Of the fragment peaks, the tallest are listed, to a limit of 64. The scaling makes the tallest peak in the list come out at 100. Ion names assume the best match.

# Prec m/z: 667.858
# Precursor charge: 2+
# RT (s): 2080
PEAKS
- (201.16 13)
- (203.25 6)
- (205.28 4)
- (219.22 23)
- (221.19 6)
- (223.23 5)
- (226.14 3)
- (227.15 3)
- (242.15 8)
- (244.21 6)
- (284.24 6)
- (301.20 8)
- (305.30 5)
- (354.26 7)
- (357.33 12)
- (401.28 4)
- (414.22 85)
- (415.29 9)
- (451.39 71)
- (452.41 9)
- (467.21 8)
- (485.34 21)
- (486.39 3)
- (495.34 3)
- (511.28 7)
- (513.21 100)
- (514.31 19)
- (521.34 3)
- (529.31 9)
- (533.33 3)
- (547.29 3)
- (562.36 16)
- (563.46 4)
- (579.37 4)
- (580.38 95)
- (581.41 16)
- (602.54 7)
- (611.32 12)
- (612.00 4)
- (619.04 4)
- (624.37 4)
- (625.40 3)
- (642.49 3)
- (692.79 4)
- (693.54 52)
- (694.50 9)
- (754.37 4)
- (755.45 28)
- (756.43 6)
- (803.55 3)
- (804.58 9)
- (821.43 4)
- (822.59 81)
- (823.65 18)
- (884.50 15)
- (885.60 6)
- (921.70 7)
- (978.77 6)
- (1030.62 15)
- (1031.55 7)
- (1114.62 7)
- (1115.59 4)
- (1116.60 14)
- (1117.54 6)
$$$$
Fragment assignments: 451.39 is y1, 580.38 is y2, 693.54 is y3, 822.59 is y4, 921.70 is y5, 978.77 is y6, 611.32 is y8^2, 242.15 is b2, 357.33 is b3, 414.22 is b4, 513.21 is b5, 642.49 is b6, 755.45 is b7, 884.50 is b8, 562.36 is y2-H2O, 804.58 is y4-H2O, 495.34 is b5-H2O, 624.37 is b6-H2O, 485.34 is a5, 415.29 is b4 isotope, 452.41 is y1 isotope, 514.31 is b5 isotope, 581.41 is y2 isotope, 694.50 is y3 isotope, 756.43 is b7 isotope, 823.65 is y4 isotope, 885.60 is b8 isotope
Proposed peptide: (+42.01)-AQDGVELEK(+304.21) (prob. 99%)
Mods: acetylation on the N-terminus and an iTRAQ 8-plex tag on K9
Elemental formula: C50[13C]7H95N14[15N]O21
Bond coverage: 8 of 8
Measured neutral mass: 1333.701 Da
Residues the ladder does not order: none

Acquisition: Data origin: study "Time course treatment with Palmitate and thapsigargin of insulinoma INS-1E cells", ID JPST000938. Species of origin: Rattus rattus. Experimental condition: material: INS-1E insulinoma cells; strain: INS-1E. Digestion enzyme: trypsin. Recorded with CID fragmentation (instrument: LTQ Orbitrap Velos). Fragment tolerance: 0.5 m/z.